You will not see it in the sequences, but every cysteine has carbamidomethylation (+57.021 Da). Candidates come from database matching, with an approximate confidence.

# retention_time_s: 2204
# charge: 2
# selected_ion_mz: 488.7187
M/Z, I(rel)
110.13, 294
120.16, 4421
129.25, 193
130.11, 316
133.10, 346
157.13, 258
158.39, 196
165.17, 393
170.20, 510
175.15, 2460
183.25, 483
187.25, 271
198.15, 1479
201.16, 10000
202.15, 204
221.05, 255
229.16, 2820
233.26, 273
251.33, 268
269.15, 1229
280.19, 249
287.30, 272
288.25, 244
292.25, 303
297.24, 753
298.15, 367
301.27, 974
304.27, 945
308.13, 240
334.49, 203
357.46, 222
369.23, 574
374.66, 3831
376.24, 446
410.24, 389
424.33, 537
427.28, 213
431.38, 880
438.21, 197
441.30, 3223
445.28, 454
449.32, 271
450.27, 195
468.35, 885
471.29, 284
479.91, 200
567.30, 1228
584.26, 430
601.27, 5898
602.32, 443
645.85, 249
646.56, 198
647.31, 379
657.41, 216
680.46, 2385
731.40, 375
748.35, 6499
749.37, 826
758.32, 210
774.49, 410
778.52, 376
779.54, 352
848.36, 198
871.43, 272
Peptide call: DLFCHER
Reliability: confident, 99%
Calculated monoisotopic mass: 975.4233 Da
Error: -0.4 ppm
Bond coverage: 6 of 6
Observed mass: 975.423 Da
Peak identities:
110.13 imm. H
120.16 imm. F
157.13 y1-H2O
175.15 y1
201.16 a2
229.16 b2
301.27 y4^2
304.27 y2
374.66 y5^2
376.24 b3
431.38 y6^2
441.30 y3
584.26 y4-NH3
601.27 y4
602.32 y4 isotope
731.40 y5-NH3
748.35 y5
749.37 y5 isotope

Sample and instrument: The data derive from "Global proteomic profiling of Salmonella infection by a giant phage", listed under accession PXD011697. The sample was obtained from Salmonella phage SPN3US. Conditions of this sample: material: cells; medium: M9CA medium with glucose. Protein digestion was performed with trypsin. Data were collected on Orbitrap Fusion Lumos. Fragment tolerance: 0.5 m/z.